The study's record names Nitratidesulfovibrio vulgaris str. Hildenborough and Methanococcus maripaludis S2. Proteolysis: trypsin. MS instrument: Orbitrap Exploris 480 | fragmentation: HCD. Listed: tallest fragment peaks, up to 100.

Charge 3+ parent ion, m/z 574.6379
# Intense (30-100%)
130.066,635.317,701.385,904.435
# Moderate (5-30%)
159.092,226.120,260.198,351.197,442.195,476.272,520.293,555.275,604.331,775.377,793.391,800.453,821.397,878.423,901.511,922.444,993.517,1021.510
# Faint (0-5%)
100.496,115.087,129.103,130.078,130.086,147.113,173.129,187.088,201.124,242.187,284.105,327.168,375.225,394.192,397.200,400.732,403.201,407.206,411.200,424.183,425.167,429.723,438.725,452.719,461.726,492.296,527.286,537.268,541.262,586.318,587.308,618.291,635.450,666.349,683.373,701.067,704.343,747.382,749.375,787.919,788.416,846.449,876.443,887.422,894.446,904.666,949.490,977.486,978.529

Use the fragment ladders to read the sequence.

Precursor m/z 574.6379 at 3+ works out to 1720.892 Da neutral mass.

With water plus a proton (19.018) as the starting point, the y ladder from the C-terminus reads:
y1 147.113: +128.095 = K
y2 260.198: +113.085 = L/I
y3 375.225: +115.027 = D
y4 476.272: +101.047 = T
y5 604.331: +128.059 = Q
y6 701.385: +97.054 = P
y7 800.453: +99.068 = V
What remains between the final y ion and the whole peptide (MH+)? 921.45 = a gap that this step does not resolve

The b-ion series, read from the N-terminus, with a start of 1.007 (one proton):
b ion 407.206: +406.199 = a gap that this step does not resolve
b ion 520.293: +113.087 = L/I
b ion 635.317: +115.024 = D
b ion 821.397: +186.080 = W
b ion 922.444: +101.047 = T
b ion 1021.510: +99.066 = V

These singly charged ions give only part of the sequence: {406.199}LDWTVPQTDLK. Each L may be isoleucine.

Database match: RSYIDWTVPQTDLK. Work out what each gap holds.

The gap of 406.199 is RSY, calculated 406.196.
Peptide mass: 1720.878 Da (calculated).

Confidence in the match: 99%
Peak assignments: 147.11 (y1+), 260.20 (y2+), 375.23 (y3+), 476.27 (y4+), 604.33 (y5+), 701.39 (y6+), 351.20 (y6++), 800.45 (y7+), 400.73 (y7++), 407.21 (b3+), 520.29 (b4+), 635.32 (b5+), 821.40 (b6+), 411.20 (b6++), 922.44 (b7+), 461.73 (b7++), 1021.51 (b8+), 129.10 (y1-H2O+), 130.09 (y1-NH3+), 242.19 (y2-H2O+), 586.32 (y5-H2O+), 587.31 (y5-NH3+), 683.37 (y6-H2O+), 618.29 (b5-NH3+), 904.44 (b7-H2O+), 452.72 (b7-H2O++), 492.30 (a4+), 894.45 (a7+), 993.52 (a8+), 173.13 (int TV-CO), 201.12 (int TV), 226.12 (int PQ), 327.17 (int PQT), 442.20 (int PQTD), 555.28 (int PQTDL), 159.09 (Imm-W)